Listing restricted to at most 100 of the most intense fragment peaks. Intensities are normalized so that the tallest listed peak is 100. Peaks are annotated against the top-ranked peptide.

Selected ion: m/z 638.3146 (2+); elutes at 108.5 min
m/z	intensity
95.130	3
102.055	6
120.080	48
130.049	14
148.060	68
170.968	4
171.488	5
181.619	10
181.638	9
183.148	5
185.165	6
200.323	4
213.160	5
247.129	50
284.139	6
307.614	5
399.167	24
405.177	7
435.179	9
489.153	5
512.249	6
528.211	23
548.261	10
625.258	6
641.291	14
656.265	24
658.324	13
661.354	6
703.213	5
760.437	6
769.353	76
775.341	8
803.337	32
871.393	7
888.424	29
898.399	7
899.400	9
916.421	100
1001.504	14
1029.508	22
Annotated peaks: 148.060 (y1 +E); 247.129 (y2 +V); 512.249 (b4); 641.291 (b5 +E); 769.353 (b6 +Q); 916.421 (b7 +F); 1029.508 (b8 +L); 130.049 (y1-H2O); 898.399 (b7-H2O); 899.400 (b7-NH3); 183.148 (a2); 888.424 (a7); 1001.504 (a8); 185.165 (internal LV-CO); 213.160 (internal LV); 284.139 (internal PW); 399.167 (internal PWD); 405.177 (internal EQF); 528.211 (internal PWDE); 656.265 (internal PWDEQ); 803.337 (internal PWDEQF); 102.055 (E immonium); 120.080 (F immonium)
What it could be:
* IPWDEQFLVE, near certain, 99%
Molecular formula: C61H86N12O18
Mass error: -2.9 ppm
Share of listed intensity explained: 84%
Cleavages seen: 6 of 9
Measured neutral mass: 1274.615 Da

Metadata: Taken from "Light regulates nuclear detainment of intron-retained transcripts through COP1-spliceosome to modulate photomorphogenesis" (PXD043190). Taxon: Arabidopsis thaliana. Recorded for this sample: genotype: DCS2 overexpression (YFP tag); treatment: immunoprecipitation bait DCS2 (YFP tag). enzyme=trypsin. Spectra from Orbitrap Fusion, fragmentation method HCD.